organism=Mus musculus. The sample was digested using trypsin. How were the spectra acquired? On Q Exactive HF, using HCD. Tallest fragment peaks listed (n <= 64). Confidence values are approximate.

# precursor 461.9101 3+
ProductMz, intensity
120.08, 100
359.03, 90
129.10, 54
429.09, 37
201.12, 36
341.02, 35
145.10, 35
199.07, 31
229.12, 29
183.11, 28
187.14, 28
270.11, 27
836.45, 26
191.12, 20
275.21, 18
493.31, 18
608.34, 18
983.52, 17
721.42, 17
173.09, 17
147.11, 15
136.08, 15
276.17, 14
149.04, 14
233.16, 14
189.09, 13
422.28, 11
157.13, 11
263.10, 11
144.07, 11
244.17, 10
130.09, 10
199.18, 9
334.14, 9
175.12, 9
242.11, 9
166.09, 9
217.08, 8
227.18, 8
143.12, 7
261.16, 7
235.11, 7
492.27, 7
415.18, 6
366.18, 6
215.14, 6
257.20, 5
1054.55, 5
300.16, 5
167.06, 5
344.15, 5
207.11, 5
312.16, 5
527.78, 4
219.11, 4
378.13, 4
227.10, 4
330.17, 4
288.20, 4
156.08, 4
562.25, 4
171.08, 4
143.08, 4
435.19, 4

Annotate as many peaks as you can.
147.11 -> y1, 275.21 -> y2, 422.28 -> y3, 493.31 -> y4, 608.34 -> y5, 721.42 -> y6, 836.45 -> y7, 983.52 -> y8, 492.27 -> y8^2+, 1054.55 -> y9, 527.78 -> y9^2+, 229.12 -> b2, 330.17 -> b3, 129.10 -> y1-H2O, 130.09 -> y1-NH3, 257.20 -> y2-H2O, 312.16 -> b3-H2O, 201.12 -> a2, 300.16 -> int. LDA, 334.14 -> int. AFD, 344.15 -> int. DLD, 415.18 -> int. DLDA, 435.19 -> int. DTAF, 120.08 -> imm(F)

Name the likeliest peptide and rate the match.
1. LDTAFDLDAFKK (high)

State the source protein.
2-oxoglutarate dehydrogenase complex component E1 (Ogdh, Q60597), residues 1010 to 1021.

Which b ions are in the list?
b2 and b3.